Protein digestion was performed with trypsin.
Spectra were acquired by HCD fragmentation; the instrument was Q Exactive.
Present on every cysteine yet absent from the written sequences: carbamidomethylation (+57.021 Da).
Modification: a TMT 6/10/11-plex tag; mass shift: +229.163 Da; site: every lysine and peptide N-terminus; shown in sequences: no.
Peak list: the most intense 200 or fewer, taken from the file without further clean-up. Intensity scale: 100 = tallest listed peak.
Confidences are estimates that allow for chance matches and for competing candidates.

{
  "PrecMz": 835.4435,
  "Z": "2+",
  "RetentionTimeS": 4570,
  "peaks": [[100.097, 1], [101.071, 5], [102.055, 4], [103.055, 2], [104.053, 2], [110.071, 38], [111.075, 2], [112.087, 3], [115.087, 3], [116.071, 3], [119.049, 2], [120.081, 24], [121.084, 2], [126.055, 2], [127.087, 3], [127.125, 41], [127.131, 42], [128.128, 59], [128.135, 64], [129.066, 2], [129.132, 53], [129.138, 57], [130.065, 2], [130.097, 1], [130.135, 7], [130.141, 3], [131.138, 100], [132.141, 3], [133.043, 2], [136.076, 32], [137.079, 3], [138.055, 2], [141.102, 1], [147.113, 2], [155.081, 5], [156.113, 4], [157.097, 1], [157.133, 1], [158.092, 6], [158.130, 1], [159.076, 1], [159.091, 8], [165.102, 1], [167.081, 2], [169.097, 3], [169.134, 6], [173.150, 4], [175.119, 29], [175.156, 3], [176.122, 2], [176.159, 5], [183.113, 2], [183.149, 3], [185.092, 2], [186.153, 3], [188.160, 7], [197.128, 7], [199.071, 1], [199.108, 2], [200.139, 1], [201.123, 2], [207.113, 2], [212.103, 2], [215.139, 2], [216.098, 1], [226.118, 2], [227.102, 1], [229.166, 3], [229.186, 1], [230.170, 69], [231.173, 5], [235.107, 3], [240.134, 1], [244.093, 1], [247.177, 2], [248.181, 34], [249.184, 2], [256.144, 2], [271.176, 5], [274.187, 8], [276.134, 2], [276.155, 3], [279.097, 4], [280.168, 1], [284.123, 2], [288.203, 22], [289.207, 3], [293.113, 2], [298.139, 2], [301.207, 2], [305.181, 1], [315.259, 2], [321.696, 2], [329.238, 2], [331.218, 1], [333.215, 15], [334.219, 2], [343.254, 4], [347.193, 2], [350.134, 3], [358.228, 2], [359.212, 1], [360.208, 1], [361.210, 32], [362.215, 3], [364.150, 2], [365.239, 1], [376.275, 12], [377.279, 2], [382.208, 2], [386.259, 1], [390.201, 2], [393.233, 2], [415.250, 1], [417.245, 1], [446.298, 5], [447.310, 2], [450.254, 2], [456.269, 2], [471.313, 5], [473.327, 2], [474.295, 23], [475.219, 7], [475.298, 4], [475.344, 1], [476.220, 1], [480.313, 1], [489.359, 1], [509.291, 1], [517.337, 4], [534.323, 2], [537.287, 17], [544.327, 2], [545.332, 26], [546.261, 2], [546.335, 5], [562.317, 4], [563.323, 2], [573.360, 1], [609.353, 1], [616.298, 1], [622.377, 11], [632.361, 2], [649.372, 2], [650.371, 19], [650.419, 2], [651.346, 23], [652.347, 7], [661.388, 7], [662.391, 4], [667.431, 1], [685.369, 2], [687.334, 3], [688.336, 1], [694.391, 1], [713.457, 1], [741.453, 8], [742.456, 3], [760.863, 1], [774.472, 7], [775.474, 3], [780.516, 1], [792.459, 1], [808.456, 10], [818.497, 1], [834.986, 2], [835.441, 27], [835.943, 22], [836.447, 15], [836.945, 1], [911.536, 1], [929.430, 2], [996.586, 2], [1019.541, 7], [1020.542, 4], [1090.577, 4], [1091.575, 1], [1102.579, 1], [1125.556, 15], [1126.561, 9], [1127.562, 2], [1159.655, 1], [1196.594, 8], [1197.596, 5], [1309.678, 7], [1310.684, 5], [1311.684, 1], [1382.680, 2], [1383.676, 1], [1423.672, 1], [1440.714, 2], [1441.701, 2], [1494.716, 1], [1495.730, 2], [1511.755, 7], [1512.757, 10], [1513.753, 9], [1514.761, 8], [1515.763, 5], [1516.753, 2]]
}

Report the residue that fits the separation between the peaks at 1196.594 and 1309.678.
The residue mass of leucine or isoleucine (L/I) is 113.084, which matches the gap of 113.084.

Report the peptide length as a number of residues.
Residue count: 12.

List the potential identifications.
MLAPVYDAYELR 99%

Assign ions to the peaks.
175.12 y1, 288.20 y2, 417.25 y3, 651.35 y5, 929.43 y7, 1125.56 y9, 1196.59 y10, 1309.68 y11, 361.21 b1, 474.30 b2, 545.33 b3, 741.45 b5, 1019.54 b7, 1090.58 b8, 1382.68 b10, 158.09 y1-17, 271.18 y2-17, 333.22 a1, 446.30 a2, 517.34 a3, 713.46 a5, 835.44 precursor(2+), 350.13 int. YDA, 364.15 int. AYE, 475.22 int. PVYD, 102.06 imm(E), 104.05 imm(M), 112.09 imm(R-17), 136.08 imm(Y), 230.17 cleaved tag, 127.13 reporter, 127.13 reporter, 128.13 reporter, 128.14 reporter, 129.13 reporter, 129.14 reporter, 130.14 reporter, 130.14 reporter, 131.14 reporter, 132.14 reporter iso1, 137.08 imm(Y) iso1, 176.12 y1 iso1, 231.17 cleaved tag iso1, 289.21 y2 iso1, 334.22 a1 iso1, 362.22 b1 iso1, 475.30 b2 iso1, 476.22 int. PVYD iso1, 546.34 b3 iso1, 652.35 y5 iso1, 742.46 b5 iso1, 835.94 precursor(2+) iso1, 836.45 precursor(2+) iso2, 836.95 precursor(2+) iso3, 1020.54 b7 iso1, 1091.58 b8 iso1, 1126.56 y9 iso1, 1127.56 y9 iso2, 1197.60 y10 iso1, 1310.68 y11 iso1, 1311.68 y11 iso2, 1383.68 b10 iso1

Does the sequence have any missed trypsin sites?
None were missed.

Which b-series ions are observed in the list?
b1, b2, b3, b5, b7, b8 and b10.